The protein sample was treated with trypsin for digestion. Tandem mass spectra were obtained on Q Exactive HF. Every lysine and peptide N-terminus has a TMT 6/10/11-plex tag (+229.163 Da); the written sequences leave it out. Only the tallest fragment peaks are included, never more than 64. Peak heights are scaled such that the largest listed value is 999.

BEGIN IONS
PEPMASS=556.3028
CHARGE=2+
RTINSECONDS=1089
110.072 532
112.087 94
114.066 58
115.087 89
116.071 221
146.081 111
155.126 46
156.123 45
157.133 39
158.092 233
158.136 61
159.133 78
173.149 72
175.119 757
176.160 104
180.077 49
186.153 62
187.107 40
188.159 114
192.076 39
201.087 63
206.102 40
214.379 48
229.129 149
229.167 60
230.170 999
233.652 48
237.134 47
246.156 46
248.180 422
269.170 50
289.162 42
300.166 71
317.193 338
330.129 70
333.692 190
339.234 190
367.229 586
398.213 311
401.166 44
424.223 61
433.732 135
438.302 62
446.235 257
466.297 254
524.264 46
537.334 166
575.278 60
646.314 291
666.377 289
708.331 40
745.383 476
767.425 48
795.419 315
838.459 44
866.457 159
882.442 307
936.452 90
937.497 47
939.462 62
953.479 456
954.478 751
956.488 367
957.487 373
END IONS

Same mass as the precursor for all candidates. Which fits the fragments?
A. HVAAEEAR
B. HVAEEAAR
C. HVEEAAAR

Choice B, HVAEEAAR. Matched b and y ions: 11 for A, 17 for B and 12 for C.

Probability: 99%
Annotated peaks:
175.119	y1
246.156	y2
317.193	y3
446.235	y4
575.278	y5
646.314	y6
745.383	y7
367.229	b1
466.297	b2
537.334	b3
666.377	b4
333.692	b4 2+
795.419	b5
398.213	b5 2+
866.457	b6
433.732	b6 2+
937.497	b7
158.092	y1-NH3
229.129	y2-NH3
300.166	y3-NH3
339.234	a1
438.302	a2
767.425	a5
838.459	a6
201.087	int. AE
330.129	int. AEE
401.166	int. AEEA
110.072	imm H
112.087	imm R-NH3
230.170	tag ion